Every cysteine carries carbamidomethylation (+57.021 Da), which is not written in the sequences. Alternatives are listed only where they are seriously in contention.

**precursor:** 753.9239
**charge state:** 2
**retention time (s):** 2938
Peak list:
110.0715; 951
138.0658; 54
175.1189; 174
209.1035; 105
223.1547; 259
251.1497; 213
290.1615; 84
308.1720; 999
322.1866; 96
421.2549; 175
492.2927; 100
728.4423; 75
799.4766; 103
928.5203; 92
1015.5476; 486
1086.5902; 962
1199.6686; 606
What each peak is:
y_1 +R 175.12
y_6 728.44
y_7 +A 799.48
y_8 +E 928.52
y_9 +S 1015.55
y_10 +A 1086.59
y_11 +L 1199.67
b_3 +VAH 308.17
b_4 +L 421.25
b_5 +A 492.29
b_3-H2O 290.16
int(AH) 209.10
int(HL-CO) 223.15
int(HL) 251.15
int(AHL) 322.19
H immonium 110.07
Possible identities:
#1 VAHLASEALQLAQR (confidence 0.99)
PTMs: none | Calculated monoisotopic mass: 1505.8314 Da | Cleavages seen: 7 of 13 | From protein: Uncharacterized protein (NMQ05_11275, A0ACD4B225)

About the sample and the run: The sample under study is from Microbacterium sp. Sample details: strain: HG3. Digestion was done with trypsin. Mass spectrometer: Q Exactive HF.